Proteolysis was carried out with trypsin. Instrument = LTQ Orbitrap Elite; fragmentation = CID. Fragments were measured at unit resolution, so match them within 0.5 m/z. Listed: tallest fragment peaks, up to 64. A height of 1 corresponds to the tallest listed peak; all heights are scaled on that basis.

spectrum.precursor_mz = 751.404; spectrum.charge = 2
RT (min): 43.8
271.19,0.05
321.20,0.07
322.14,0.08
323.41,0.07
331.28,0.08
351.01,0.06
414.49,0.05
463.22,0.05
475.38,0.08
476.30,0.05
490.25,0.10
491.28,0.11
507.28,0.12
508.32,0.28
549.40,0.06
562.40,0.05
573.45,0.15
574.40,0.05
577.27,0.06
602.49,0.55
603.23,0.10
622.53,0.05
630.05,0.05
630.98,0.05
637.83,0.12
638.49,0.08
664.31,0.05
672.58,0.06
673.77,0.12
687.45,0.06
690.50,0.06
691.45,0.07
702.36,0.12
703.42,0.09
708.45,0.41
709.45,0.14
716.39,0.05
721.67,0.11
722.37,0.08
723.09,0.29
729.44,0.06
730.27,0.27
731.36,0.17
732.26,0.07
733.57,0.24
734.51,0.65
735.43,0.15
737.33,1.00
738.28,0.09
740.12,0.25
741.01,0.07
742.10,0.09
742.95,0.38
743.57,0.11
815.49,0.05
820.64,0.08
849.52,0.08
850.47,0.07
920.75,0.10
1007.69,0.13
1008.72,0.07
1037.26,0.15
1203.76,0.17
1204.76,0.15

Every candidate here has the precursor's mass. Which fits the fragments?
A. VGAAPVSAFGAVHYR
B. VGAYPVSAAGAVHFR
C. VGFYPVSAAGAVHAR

A, which is VGAAPVSAFGAVHYR. Matches among the b and y ions: 11 for A, 7 for B and 3 for C.

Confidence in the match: 99%
Fragment annotation: 271.19 is a4 | 321.20 is y2-NH3 | 475.38 is y3 | 602.49 is y11^2 | 673.77 is y13^2 | 702.36 is y6 | 849.52 is y7 | 920.75 is y8 | 1007.69 is y9 | 1008.72 is y9 13C | 1203.76 is y11 | 1204.76 is y11 13C